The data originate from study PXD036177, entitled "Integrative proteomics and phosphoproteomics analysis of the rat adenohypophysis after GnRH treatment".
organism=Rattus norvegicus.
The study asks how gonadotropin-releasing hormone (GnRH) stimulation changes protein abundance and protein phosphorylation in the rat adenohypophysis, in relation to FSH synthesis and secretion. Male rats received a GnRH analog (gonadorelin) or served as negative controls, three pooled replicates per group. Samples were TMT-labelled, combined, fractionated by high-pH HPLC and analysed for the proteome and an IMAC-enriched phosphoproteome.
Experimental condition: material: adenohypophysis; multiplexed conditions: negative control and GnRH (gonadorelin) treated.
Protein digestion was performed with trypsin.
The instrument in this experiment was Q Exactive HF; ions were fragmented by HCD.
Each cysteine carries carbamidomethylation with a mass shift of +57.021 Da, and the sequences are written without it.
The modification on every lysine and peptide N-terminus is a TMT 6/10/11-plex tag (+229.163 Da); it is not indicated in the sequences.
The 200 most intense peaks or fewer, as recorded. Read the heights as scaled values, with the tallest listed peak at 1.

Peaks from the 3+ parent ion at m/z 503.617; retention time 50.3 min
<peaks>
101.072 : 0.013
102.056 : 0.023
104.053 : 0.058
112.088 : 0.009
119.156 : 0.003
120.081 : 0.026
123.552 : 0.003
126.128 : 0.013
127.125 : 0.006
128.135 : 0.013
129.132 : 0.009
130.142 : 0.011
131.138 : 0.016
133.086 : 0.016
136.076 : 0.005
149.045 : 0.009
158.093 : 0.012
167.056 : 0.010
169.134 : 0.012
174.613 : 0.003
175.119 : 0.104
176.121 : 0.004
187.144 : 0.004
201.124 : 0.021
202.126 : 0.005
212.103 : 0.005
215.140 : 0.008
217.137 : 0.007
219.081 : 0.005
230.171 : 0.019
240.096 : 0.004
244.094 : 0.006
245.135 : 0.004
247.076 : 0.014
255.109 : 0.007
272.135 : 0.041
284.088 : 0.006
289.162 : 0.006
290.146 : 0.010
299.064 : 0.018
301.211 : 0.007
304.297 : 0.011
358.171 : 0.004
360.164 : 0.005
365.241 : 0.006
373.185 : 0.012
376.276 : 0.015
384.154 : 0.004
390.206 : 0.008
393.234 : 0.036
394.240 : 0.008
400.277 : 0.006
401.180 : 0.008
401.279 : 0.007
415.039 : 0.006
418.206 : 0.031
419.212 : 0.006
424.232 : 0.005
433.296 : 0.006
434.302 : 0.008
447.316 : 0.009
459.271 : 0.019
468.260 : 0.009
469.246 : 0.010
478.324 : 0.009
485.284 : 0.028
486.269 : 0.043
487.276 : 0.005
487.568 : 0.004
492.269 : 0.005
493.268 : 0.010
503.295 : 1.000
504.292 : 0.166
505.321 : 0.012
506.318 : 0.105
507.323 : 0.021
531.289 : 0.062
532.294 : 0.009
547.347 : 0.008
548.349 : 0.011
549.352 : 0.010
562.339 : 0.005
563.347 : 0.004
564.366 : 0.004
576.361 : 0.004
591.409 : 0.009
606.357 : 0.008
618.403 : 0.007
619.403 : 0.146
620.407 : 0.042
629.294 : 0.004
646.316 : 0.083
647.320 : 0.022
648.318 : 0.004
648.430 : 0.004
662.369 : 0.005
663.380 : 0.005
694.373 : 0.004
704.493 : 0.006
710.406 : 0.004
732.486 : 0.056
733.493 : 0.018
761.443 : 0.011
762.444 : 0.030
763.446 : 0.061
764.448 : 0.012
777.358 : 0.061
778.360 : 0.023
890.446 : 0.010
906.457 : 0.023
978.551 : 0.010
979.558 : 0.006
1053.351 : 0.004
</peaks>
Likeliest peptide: YLLLMDLQDR (99%)
Modified residues: only the fixed ones
Monoisotopic mass: 1507.8271 Da
Share of listed intensity explained: 39%
Cleavages seen: 9 of 9
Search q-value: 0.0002
Taxon: Rattus norvegicus
Observed mass: 1507.829 Da
Residues the ladder does not order: none
Peak assignments: immonium Q = 101.072 | immonium M = 104.053 | immonium R-NH3 = 112.088 | reporter ion = 126.128 | reporter ion = 127.125 | reporter ion = 128.135 | reporter ion = 129.132 | reporter ion = 130.142 | reporter ion = 131.138 | immonium Y = 136.076 | y(1)-NH3 = 158.093 | y(1) = 175.119 | y(1) M+1 = 176.121 | internal-MD-CO = 219.081 | tag ion = 230.171 | internal-QD = 244.094 | internal-MD = 247.076 | y(2)-H2O = 272.135 | y(2) = 290.146 | a(1) = 365.241 | b(1) = 393.234 | b(1) M+1 = 394.240 | y(3)-NH3 = 401.180 | y(3) = 418.206 | y(3) M+1 = 419.212 | a(2) = 478.324 | b(2) = 506.318 | b(2) M+1 = 507.323 | y(4) = 531.289 | y(4) M+1 = 532.294 | a(3) = 591.409 | b(3) = 619.403 | b(3) M+1 = 620.407 | y(5)-NH3 = 629.294 | y(5) = 646.316 | y(5) M+1 = 647.320 | y(5) M+2 = 648.318 | a(4) = 704.493 | b(4) = 732.486 | b(4) M+1 = 733.493 | y(6) = 777.358 | y(6) M+1 = 778.360 | y(7) = 890.446 | b(6) = 978.551 | b(6) M+1 = 979.558